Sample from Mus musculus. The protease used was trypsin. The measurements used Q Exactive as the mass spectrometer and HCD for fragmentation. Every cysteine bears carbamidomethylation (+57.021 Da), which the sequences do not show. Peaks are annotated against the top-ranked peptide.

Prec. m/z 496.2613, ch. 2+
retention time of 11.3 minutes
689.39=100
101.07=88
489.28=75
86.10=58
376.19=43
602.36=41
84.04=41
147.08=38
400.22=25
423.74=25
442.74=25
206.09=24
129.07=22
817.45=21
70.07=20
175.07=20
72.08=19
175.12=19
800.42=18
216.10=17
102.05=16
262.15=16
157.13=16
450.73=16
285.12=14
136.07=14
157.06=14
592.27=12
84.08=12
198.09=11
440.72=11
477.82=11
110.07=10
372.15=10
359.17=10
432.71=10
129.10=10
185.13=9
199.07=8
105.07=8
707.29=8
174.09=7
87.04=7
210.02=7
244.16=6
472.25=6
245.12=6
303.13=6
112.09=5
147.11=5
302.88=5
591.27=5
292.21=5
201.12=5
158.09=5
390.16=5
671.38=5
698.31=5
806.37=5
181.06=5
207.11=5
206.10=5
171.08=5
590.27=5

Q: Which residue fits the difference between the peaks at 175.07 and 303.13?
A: The gap amounts to 128.06; the matching residue is glutamine (Q) at residue mass 128.06.

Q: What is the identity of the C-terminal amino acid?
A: R = arginine.

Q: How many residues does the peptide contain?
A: Residues: 9.

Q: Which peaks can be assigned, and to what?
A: {"175.12": "y1 +R", "262.15": "y2 +S", "376.19": "y3 +N", "489.28": "y4 +L", "602.36": "y5 +L", "689.39": "y6 +S", "817.45": "y7 +Q", "175.07": "b2 +SS", "303.13": "b3 +Q", "390.16": "b4 +S", "158.09": "y1-NH3", "245.12": "y2-NH3", "359.17": "y3-NH3", "472.25": "y4-NH3", "671.38": "y6-H2O", "800.42": "y7-NH3", "400.22": "y7-H2O 2+", "157.06": "b2-H2O", "285.12": "b3-H2O", "372.15": "b4-H2O", "147.08": "a2", "198.09": "int SQ-H2O", "201.12": "int SL", "216.10": "int SQ", "84.04": "imm(Q-NH3)", "86.10": "imm(L/I)", "101.07": "imm(Q)", "112.09": "imm(R-NH3)"}

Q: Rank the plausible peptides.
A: SSQSLLNSR
Probability correct: 0.99

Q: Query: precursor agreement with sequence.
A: The computed m/z is 496.2620; the error is therefore -1.4 ppm.

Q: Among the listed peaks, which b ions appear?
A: b2, b3 and b4.

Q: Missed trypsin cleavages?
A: Count: 0.